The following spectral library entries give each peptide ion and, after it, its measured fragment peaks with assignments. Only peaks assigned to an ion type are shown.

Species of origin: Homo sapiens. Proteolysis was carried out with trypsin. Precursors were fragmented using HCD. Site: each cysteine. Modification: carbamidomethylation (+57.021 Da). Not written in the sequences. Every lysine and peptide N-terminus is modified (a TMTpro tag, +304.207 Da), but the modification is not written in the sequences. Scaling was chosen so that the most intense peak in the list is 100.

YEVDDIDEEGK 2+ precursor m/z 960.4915
305.215: 41 [intact tag]
440.283: 26 [a1]
451.320: 44 [y1]
459.174: 5 [internal EVDD]
468.278: 54 [b1]
508.342: 69 [y2]
569.325: 17 [a2]
597.321: 66 [b2]
619.373: 9 [y3-H2O]
637.384: 32 [y3]
668.393: 12 [a3]
696.388: 26 [b3]
748.417: 17 [y4-H2O]
766.425: 56 [y4]
811.415: 47 [b4]
881.452: 44 [y5]
926.442: 100 [b5]
994.536: 41 [y6]
1011.534: 5 [a6]
1039.526: 19 [b6]
1109.564: 30 [y7]
1154.551: 52 [b7]
1224.588: 22 [y8]
1283.595: 23 [b8]
1323.658: 10 [y9]
1412.639: 23 [b9]
1452.702: 14 [y10]
Confidence: high, 99%

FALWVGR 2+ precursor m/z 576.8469
112.087: 20 [imm. R-NH3]
120.081: 44 [imm. F]
158.092: 25 [y1-NH3]
159.092: 82 [imm. W]
175.119: 100 [y1]
215.115: 10 [y2-NH3]
232.140: 14 [y2]
305.217: 24 [intact tag]
314.182: 17 [y3-NH3]
371.209: 9 [internal ALW]
452.287: 20 [b1]
517.286: 14 [y4]
523.320: 46 [b2]
636.405: 79 [b3]
701.411: 20 [y6]
794.495: 11 [a4]
822.487: 29 [b4]
Confidence: fairly high, 95%

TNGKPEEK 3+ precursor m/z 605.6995
305.216: 31 [intact tag]
406.264: 12 [b1]
451.322: 32 [y1]
505.323: 18 [b4(2+)]
520.307: 6 [b2]
577.330: 8 [b3]
580.364: 13 [y2]
648.398: 6 [y6(2+)]
682.890: 6 [b7(2+)]
705.418: 11 [y7(2+)]
709.407: 6 [y3]
806.460: 100 [y4]
1009.632: 6 [b4]
Confidence: high, 99%

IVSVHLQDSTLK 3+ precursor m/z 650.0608
110.071: 100 [imm. H]
223.155: 4 [internal HL-CO]
242.149: 2 [internal LQ]
251.150: 4 [internal HL]
305.215: 6 [intact tag]
390.304: 3 [a1]
418.299: 10 [b1]
420.767: 25 [b5(2+)]
451.320: 25 [y1]
477.309: 5 [b6(2+)]
494.234: 2 [internal HLQD]
517.367: 9 [b2]
541.337: 4 [b7(2+)]
564.404: 12 [y2]
586.388: 10 [b3-H2O]
598.851: 7 [b8(2+)]
604.398: 28 [b3]
623.359: 2 [y8(2+)]
633.361: 3 [b9-H2O(2+)]
675.471: 9 [a4]
683.885: 2 [b10-H2O(2+)]
684.389: 2 [b10-H2O(2+) 13C]
685.457: 18 [b4-H2O]
703.466: 54 [b4]
752.483: 13 [y4]
812.530: 3 [a5]
840.526: 8 [b5]
867.510: 13 [y5]
953.616: 2 [b6]
977.559: 3 [y6-H2O]
978.544: 6 [y6-NH3]
995.567: 10 [y6]
1108.654: 5 [y7]
1245.712: 2 [y8]
Confidence: high, 99%

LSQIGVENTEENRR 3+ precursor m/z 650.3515
112.087: 28 [imm. R-NH3]
175.119: 100 [y1]
223.135: 25 [y3(2+)]
305.216: 36 [intact tag]
418.301: 32 [b1]
428.236: 16 [y3-NH3]
459.724: 25 [y7(2+)]
460.224: 28 [y7(2+) 13C]
505.333: 22 [b2]
602.288: 14 [y10(2+)]
633.391: 95 [b3]
644.681: 19 [prec-NH3(3+)]
746.478: 15 [b4]
766.378: 26 [y13(2+)]
787.369: 15 [y6-NH3]
803.496: 55 [b5]
887.958: 19 [b13(2+)]
901.410: 29 [y7-NH3]
918.438: 15 [y7]
1029.464: 17 [y8-H2O]
1030.457: 30 [y8-NH3]
1047.478: 17 [y8]
1186.547: 38 [y10-NH3]
1203.574: 15 [y10]
1299.630: 18 [y11-NH3]
Confidence: high, 99%

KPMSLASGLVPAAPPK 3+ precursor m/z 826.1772
141.102: 8 [internal PA-CO]
169.097: 17 [internal PA]
240.134: 11 [internal PAA]
274.691: 10 [y2(2+)]
305.215: 10 [intact tag]
323.217: 38 [y3(2+)]
337.187: 4 [internal PAAP]
369.263: 7 [b1(2+)]
451.321: 43 [y1]
483.309: 3 [b3(2+)]
526.825: 8 [b4(2+)]
548.374: 40 [y2]
583.367: 16 [b5(2+)]
618.886: 20 [b6(2+)]
627.416: 3 [y3-H2O]
645.426: 100 [y3]
653.396: 3 [b7-H2O(2+)]
662.401: 18 [b7(2+)]
681.908: 22 [b8-H2O(2+)]
690.912: 86 [b8(2+)]
716.463: 19 [y4]
737.518: 24 [b1]
747.454: 51 [b9(2+)]
787.501: 2 [y5]
796.988: 18 [b10(2+)]
884.553: 28 [y6]
1165.724: 3 [b5]
1236.763: 2 [b6]
1305.777: 2 [b7-H2O]
1380.819: 4 [b8]
1592.974: 4 [b10]
Confidence: high, 99%